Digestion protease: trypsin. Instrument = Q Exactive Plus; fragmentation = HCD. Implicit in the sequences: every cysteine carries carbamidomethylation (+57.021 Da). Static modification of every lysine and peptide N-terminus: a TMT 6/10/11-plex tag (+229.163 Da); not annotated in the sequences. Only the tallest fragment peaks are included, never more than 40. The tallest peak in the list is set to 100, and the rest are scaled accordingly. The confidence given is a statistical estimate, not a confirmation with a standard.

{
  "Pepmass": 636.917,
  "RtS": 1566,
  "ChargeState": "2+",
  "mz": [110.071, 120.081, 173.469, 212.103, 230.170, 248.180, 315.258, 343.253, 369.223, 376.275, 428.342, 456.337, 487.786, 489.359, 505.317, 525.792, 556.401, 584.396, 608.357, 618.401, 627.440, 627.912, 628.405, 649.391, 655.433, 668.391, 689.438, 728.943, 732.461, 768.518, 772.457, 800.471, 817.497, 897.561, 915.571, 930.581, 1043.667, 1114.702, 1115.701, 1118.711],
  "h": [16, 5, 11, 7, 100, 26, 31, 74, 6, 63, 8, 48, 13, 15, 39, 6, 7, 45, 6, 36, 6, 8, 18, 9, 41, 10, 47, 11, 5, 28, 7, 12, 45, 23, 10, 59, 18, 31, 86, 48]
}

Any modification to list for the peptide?
No, nothing to report.

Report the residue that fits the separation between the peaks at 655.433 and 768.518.
The separation is 113.085, consistent with leucine or isoleucine (L/I) at residue mass 113.084.

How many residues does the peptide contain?
Number of residues: 7.

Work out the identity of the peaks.
376.275 -> y1+ +K, 505.317 -> y2+ +E, 618.401 -> y3+ +I, 689.438 -> y4+ +A, 817.497 -> y5+ +Q, 930.581 -> y6+ +L, 343.253 -> b1+ +L, 456.337 -> b2+ +L, 584.396 -> b3+ +Q, 655.433 -> b4+ +A, 768.518 -> b5+ +I, 897.561 -> b6+ +E, 800.471 -> y5-NH3+, 315.258 -> a1+, 428.342 -> a2+, 556.401 -> a3+, 627.440 -> a4+, 627.912 -> parent-H2O++, 628.405 -> parent-NH3++, 230.170 -> tag ion

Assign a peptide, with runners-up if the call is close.
LLQAIEK (0.99)

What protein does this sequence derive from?
Peptidyl-prolyl cis-trans isomerase (CTHT_0070070, G0SHH8, Chaetomium thermophilum), residues 53 to 59.

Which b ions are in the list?
b1, b2, b3, b4, b5 and b6.

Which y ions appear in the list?
y1, y2, y3, y4, y5 and y6.

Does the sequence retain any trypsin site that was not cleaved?
Missed sites: 0.